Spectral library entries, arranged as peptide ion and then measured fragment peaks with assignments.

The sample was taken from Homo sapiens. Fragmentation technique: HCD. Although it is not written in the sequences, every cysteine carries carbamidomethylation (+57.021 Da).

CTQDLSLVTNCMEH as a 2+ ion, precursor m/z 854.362
101.072 25 Imm-Q
110.071 24 Imm-H
116.950 22
118.688 26
120.081 30
129.103 24
137.499 22
156.077 56 y1
181.777 23
183.250 24
217.062 34
242.716 25
244.095 52 internal QD
245.059 47
272.608 33
285.119 56 y2
355.108 149
373.118 243 b3-17
416.161 60 y3
421.123 36 internal CME
471.118 99
475.891 30
488.145 999 b4-17
496.652 30
496.725 28
520.257 44
573.234 125
576.191 45 y4
598.074 30
601.230 231 b5-17
670.251 350
688.259 123 b6-17
690.234 158 y5
783.332 122
791.280 453 y6
822.396 50
890.350 352 y7
1003.434 253 y8
1090.466 443 y9
1128.167 33
Confidence in the match: near certain